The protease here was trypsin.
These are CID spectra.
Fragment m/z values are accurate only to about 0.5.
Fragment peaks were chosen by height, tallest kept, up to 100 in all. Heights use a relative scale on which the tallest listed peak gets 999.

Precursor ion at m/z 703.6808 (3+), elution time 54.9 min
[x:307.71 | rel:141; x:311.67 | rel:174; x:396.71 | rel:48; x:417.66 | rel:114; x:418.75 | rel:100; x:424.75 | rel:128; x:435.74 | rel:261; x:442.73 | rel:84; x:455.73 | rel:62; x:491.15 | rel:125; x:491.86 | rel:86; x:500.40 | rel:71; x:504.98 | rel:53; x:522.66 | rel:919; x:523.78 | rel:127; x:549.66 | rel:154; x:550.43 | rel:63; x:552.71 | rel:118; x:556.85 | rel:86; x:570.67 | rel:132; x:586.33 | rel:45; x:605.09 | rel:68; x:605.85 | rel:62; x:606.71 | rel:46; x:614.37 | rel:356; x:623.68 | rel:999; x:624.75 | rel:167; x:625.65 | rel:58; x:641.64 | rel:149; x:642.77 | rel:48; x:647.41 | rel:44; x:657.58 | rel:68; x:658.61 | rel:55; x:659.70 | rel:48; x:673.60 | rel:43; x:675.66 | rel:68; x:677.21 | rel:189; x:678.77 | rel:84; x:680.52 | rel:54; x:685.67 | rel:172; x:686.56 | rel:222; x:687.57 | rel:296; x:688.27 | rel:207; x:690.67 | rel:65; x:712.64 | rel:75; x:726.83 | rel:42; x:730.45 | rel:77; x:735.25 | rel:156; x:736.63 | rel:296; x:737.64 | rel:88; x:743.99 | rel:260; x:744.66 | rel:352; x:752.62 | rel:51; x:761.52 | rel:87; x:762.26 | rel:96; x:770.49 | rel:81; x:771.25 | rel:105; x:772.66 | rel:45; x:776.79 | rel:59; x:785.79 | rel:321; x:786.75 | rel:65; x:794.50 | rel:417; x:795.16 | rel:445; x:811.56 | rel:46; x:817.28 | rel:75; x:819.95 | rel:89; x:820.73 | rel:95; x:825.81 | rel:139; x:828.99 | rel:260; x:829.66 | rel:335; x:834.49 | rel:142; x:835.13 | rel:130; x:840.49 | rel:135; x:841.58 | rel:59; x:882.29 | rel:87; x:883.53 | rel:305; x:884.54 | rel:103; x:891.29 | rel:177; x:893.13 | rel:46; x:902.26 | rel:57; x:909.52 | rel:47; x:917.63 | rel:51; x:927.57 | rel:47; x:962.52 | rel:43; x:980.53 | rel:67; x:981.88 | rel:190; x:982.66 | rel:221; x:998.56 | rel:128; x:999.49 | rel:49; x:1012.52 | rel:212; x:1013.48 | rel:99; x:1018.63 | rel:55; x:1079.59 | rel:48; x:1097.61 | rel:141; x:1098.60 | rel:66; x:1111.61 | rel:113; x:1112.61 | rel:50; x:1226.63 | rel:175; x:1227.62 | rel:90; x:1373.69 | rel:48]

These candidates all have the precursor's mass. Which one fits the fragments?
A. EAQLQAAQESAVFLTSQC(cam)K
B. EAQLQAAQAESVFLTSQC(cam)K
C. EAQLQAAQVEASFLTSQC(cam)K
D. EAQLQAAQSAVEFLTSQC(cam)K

Choose D, EAQLQAAQSAVEFLTSQC(cam)K. Matched fragment ions of the b and y series: 18 for A, 18 for B, 16 for C and 21 for D.

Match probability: 99%
Peak assignments:
y4	522.66
y5	623.68
y6	736.63
y7	883.53
y8	1012.52
y9	1111.61
y14++	770.49
y15++	834.49
y16++	891.29
b6	641.64
b7	712.64
b8	840.49
b9	927.57
b10	998.56
b11	1097.61
b11++	549.66
b12	1226.63
b13	1373.69
b13++	687.57
b14++	743.99
b15++	794.50
b17++	902.26
y16-H2O++	882.29
b15-H2O++	785.79
y13++ or b14-H2O++	735.25
y4 13C	523.78
y5 13C	624.75
b6 13C	642.77
y6 13C	737.64
b8 13C	841.58
y7 13C	884.54
b10 13C	999.49
y8 13C	1013.48
b11 13C	1098.60
y9 13C	1112.61
b12 13C	1227.62